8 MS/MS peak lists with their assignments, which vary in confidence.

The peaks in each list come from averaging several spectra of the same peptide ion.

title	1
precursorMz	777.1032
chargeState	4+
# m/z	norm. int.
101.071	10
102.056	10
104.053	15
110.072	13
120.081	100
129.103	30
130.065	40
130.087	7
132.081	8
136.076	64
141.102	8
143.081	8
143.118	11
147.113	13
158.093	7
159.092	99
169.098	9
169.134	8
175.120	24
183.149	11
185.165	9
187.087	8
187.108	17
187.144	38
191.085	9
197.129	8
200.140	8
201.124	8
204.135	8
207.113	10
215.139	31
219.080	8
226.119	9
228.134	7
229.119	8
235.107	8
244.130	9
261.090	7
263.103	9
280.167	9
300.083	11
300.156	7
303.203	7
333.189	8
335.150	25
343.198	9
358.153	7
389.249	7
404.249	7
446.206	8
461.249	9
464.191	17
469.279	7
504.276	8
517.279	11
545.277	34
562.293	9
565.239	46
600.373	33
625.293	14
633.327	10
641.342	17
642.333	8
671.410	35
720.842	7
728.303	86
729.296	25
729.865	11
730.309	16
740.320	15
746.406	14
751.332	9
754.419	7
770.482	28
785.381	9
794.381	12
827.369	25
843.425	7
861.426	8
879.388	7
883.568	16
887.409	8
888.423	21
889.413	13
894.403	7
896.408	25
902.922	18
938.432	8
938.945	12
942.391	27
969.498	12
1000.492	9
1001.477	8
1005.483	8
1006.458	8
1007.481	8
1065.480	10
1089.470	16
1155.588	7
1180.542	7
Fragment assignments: 101.071 imm. Q | 102.056 imm. E | 104.053 imm. M | 110.072 imm. H | 129.103 y1-H2O | 130.087 y1-NH3 | 147.113 y1 | 159.092 imm. W | 169.098 b2-H2O | 187.108 b2 | 244.130 y4-NH3++ | 389.249 y3 | 504.276 y4 | 641.342 y5 | 720.842 y12-NH3++ | 754.419 y6 | 894.403 y15-NH3++ | 902.922 y15++ | 938.432 y16++ | 938.945 y16++ isotope | 969.498 y8 | 1155.588 y9
Call: VSEGWQNGWWASMESNTWNTIHDNKK
Probability correct: 0.90
PTMs: none
Calculated monoisotopic mass: 3104.3835 Da
Matched intensity: 21%
Taxon: Escherichia coli
Order not fixed by the main ion series: V1-S2, E3-W10, S12-T17, N19-T20, N24-K25

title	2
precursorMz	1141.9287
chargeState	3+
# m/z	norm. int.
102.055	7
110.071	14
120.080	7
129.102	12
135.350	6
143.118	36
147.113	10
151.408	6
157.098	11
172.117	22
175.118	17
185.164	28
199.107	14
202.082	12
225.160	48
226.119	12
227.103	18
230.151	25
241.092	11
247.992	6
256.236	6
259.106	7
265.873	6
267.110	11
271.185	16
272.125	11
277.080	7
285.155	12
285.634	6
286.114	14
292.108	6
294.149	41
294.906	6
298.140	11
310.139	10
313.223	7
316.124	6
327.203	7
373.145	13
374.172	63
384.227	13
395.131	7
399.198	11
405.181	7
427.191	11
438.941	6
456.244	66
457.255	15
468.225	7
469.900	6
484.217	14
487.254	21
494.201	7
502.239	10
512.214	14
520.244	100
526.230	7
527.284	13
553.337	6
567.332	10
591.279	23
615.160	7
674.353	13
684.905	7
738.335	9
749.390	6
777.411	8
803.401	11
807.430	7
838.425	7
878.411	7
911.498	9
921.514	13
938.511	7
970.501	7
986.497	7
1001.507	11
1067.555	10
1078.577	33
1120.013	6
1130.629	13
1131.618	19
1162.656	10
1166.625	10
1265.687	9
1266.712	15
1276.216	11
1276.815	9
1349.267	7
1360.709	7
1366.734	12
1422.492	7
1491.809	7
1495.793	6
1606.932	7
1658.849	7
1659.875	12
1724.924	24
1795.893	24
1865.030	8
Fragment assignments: 102.055 imm. E | 110.071 imm. H | 120.080 imm. F | 129.102 y1-H2O | 143.118 a2 | 147.113 y1 | 230.151 y2-CH4SO | 294.149 y2 | 405.181 y3-H2O | 456.244 y4-CH4SO | 457.255 y4-CH4SO isotope | 502.239 y4-H2O | 520.244 y4 | 527.284 y5-CH4SO | 591.279 y5 | 674.353 y6-CH4SO | 803.401 y7-CH4SO | 1366.734 y12-CH4SO | 1495.793 y13-CH4SO | 1658.849 y14 | 1659.875 y14 isotope | 1865.030 b21
Call: VAVIGGGN[Deamidated]SGVEAAIDLAGIVEHVTLLEFAPEM[Oxidation]K
Probability correct: 0.60
Other possibilities: anything else - 0.40

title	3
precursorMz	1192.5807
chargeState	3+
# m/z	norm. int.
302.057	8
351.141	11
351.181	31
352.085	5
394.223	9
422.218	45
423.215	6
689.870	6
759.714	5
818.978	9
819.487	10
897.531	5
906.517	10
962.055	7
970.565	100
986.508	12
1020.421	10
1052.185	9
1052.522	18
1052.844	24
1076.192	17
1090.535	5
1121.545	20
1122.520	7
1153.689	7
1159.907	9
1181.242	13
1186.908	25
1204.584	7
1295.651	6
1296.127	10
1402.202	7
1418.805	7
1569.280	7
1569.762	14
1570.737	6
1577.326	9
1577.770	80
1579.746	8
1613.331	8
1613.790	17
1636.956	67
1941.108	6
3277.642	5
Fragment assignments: 351.181 b3 | 394.223 a4 | 422.218 b4 | 423.215 b4 isotope | 986.508 y9 | 1121.545 y30+++ | 1186.908 precursor-NH3+++ | 1295.651 b23++ | 1569.280 y28-NH3++ | 1569.762 y28-NH3++ isotope | 1577.770 y28++ | 1579.746 b29-H2O++ | 1613.331 y29++
Call: VNHAPANAQEHEVARPSPQHQYQPPYASAQPR
Probability correct: 0.60
Other possibilities: anything else - 0.40

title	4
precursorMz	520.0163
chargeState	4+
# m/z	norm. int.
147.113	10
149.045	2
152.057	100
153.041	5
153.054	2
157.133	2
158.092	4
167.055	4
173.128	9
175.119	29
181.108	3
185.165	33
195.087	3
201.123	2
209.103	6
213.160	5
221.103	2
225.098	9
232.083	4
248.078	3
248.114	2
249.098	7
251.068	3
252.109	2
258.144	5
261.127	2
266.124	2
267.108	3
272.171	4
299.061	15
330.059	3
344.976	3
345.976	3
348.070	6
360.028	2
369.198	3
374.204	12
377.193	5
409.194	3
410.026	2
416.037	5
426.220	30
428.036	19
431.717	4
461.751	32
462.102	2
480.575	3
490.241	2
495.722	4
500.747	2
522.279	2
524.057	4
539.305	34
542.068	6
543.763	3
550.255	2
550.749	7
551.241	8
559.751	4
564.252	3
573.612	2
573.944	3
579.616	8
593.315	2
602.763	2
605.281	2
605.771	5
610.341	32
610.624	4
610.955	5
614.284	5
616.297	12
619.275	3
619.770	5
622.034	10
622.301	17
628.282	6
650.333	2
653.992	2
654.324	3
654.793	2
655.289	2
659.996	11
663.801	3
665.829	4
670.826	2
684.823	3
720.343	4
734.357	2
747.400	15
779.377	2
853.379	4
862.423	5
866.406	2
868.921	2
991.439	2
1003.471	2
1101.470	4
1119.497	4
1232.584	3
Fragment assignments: 158.092 y1-NH3 | 175.119 y1 | 185.165 a2 | 213.160 b2 | 252.109 internal GGH | 369.198 y3 | 374.204 y7++ | 409.194 y4-NH3 | 426.220 y4 | 431.717 y8++ | 522.279 y5-NH3 | 539.305 y5 | 543.763 y10++ | 579.616 y15+++ | 593.315 y6-NH3 | 610.341 y6 | 622.301 y16+++ | 659.996 y17+++ | 665.829 b11++ | 734.357 b12++ | 747.400 y7 | 862.423 y8 | 868.921 y15++
Call: VIQHIRDESHDHAIGGHR
Probability correct: 0.99
PTMs: none
Calculated monoisotopic mass: 2076.0362 Da
Matched intensity: 37%
Taxon: Escherichia coli
Order not fixed by the main ion series: H4-E8, S9-H10, G16-H17

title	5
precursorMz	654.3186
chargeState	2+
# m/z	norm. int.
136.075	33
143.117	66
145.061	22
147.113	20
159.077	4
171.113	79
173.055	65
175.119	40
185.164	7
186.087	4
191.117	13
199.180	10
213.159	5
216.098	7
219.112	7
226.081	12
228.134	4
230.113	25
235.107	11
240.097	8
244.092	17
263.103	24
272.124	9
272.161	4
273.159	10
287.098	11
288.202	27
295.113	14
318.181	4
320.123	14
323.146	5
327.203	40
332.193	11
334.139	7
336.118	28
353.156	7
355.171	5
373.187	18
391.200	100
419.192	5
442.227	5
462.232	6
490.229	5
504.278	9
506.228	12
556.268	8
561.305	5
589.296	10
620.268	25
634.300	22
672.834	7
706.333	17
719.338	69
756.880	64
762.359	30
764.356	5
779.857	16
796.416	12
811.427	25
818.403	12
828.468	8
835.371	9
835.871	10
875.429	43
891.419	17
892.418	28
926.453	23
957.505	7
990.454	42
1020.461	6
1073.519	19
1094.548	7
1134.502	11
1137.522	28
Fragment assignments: 143.117 a2 | 147.113 y1 | 171.113 b2 | 272.124 internal DGV | 318.181 b3 | 320.123 internal FDG | 327.203 y3-CH4SO | 334.139 internal AFD | 373.187 y3-H2O | 391.200 y3 | 419.192 internal FDGV | 442.227 y4-CH4SO | 462.232 a5 | 490.229 b5 | 506.228 y4 | 556.268 y5-CH4SO | 561.305 a6 | 589.296 b6 | 620.268 y5 | 719.338 y6 | 811.427 y8-CH4SO | 818.403 y7 | 875.429 y8 | 926.453 y9-CH4SO | 990.454 y9 | 1073.519 y10-CH4SO | 1137.522 y10
Call: VAFDGVVNDPM[Oxidation]K
Probability correct: 0.99
PTMs: oxidation on M11
Calculated monoisotopic mass: 1306.6227 Da
Matched intensity: 49%
Taxon: Escherichia coli
Order not fixed by the main ion series: V1-A2, P10-M11

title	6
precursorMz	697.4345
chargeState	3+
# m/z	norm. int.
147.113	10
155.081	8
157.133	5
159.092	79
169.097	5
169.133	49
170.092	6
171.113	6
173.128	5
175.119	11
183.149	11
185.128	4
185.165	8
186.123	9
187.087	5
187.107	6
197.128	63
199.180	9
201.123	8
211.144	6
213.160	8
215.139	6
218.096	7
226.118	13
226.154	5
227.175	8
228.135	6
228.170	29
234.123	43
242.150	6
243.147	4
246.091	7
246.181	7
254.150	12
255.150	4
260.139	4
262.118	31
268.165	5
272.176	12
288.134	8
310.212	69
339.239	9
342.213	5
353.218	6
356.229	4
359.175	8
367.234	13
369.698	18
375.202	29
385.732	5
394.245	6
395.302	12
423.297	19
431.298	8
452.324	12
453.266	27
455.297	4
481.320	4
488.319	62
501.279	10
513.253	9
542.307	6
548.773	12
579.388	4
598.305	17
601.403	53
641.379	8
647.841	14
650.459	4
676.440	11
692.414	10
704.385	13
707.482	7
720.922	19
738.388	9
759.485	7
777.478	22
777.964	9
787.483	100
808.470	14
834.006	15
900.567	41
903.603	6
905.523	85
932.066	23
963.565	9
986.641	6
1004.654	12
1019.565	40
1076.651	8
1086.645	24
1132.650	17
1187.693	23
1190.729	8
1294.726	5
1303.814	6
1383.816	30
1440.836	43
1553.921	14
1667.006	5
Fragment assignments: 155.081 internal GP | 159.092 imm. W | 169.133 internal PV-CO | 171.113 internal LG | 173.128 internal VT-CO | 185.165 internal VL-CO | 186.123 y2-H2O | 187.107 y2-NH3 | 197.128 internal PV | 199.180 internal LL-CO | 201.123 internal VT | 211.144 b2-NH3 | 213.160 internal VL | 226.154 internal KP | 227.175 internal LL | 228.170 b2 | 254.150 internal GPV | 255.150 internal GPV isotope | 260.139 internal TW-CO | 268.165 internal LGP | 288.134 internal TW | 310.212 internal PVL | 367.234 internal LGPV | 385.732 y7-NH3++ | 394.245 y7++ | 423.297 internal PVLL | 431.298 y4 | 488.319 y5 | 601.403 y6 | 650.459 b6 | 692.414 y12++ | 707.482 b7 | 720.922 y13++ | 787.483 y7 | 834.006 y15++ | 900.567 y8 | 903.603 b9 | 932.066 y17++ | 986.641 b10-H2O | 1004.654 b10 | 1086.645 y9 | 1187.693 y10 | 1190.729 b11 | 1303.814 b12 | 1383.816 y12 | 1440.836 y13 | 1553.921 y14 | 1667.006 y15
Call: VKPVLLGPVTWLWLGKVKG
Probability correct: 0.99
PTMs: none
Calculated monoisotopic mass: 2089.2816 Da
Matched intensity: 59%
Taxon: Escherichia coli
Order not fixed by the main ion series: V1-K2, P3-V4, P8-V9, K16-G19

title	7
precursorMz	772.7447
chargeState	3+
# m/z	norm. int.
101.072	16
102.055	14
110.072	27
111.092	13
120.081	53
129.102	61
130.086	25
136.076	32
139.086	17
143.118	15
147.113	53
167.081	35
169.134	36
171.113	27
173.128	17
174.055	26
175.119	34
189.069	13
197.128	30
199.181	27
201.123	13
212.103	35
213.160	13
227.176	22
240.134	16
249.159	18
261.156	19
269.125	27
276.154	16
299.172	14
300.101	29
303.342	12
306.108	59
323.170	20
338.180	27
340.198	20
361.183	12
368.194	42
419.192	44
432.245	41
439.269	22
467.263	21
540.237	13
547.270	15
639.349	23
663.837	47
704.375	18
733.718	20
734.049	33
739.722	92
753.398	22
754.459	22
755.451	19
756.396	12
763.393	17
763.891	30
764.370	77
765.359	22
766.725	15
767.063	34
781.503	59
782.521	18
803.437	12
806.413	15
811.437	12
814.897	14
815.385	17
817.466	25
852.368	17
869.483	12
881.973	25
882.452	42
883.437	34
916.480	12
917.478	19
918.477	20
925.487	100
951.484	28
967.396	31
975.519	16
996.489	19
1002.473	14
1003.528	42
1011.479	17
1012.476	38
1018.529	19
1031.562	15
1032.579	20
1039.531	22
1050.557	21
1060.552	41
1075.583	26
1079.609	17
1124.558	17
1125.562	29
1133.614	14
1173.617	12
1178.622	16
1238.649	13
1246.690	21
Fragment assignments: 101.072 imm. Q | 102.055 imm. E | 120.081 imm. F | 129.102 y1-H2O | 130.086 y1-NH3 | 147.113 y1 | 169.134 a2 | 197.128 b2 | 269.125 internal PNG | 276.154 y2 | 340.198 a4 | 368.194 b4 | 432.245 y4 | 439.269 a5 | 467.263 b5 | 547.270 y5 | 639.349 y11++ | 739.722 y21+++ | 753.398 y13++ | 767.063 precursor-NH3+++ | 811.437 b9 | 881.973 y16++ | 916.480 y17-H2O++ | 925.487 y17++ | 951.484 y8 | 1003.528 y19++ | 1039.531 b11 | 1050.557 y9 | 1060.552 y20++ | 1178.622 y10
Call: VPNGVSGTVIDVQVFTRDGVEK
Probability correct: 0.99
PTMs: none
Calculated monoisotopic mass: 2315.2121 Da
Matched intensity: 38%
Taxon: Escherichia coli
Order not fixed by the main ion series: G7-V9, I10-D11, F15-R17, G19-V20

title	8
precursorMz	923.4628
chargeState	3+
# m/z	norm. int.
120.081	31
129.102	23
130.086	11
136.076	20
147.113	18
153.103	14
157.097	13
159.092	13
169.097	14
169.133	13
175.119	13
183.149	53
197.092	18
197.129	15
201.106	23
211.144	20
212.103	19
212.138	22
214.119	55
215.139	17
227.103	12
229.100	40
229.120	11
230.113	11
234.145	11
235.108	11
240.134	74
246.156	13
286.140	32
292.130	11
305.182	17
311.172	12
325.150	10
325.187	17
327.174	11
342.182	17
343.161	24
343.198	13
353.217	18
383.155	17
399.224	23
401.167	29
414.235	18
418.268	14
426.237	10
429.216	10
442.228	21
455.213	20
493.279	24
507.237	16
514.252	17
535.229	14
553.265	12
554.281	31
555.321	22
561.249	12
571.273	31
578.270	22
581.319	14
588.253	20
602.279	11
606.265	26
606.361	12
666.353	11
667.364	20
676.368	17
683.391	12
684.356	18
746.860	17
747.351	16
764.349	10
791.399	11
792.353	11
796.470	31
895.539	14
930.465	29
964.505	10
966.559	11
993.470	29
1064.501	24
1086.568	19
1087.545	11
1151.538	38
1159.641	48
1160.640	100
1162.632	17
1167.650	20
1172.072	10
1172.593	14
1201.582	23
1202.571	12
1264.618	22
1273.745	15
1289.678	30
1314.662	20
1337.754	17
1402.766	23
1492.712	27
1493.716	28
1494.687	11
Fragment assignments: 120.081 imm. F | 129.102 y1-H2O | 130.086 y1-NH3 | 147.113 y1 | 197.092 b2-NH3 | 214.119 b2 | 234.145 y2 | 305.182 y3 | 311.172 b3 | 418.268 y4 | 555.321 y5 | 666.353 y6-NH3 | 683.391 y6 | 796.470 y7 | 895.539 y8 | 1167.650 y11 | 1337.754 y13
Call: VNPIDFEN[Deamidated]SEGN[Deamidated]LGLSNAVLQHLASK
Probability correct: 0.98
PTMs: deamidation on N8 and deamidation on N12
Calculated monoisotopic mass: 2767.3665 Da
Matched intensity: 17%
Taxon: Escherichia coli
Order not fixed by the main ion series: V1-N2, I4-L13, G14-L15, S16-A18

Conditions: In terms of species, the sample is from Escherichia coli. Fragmented by HCD.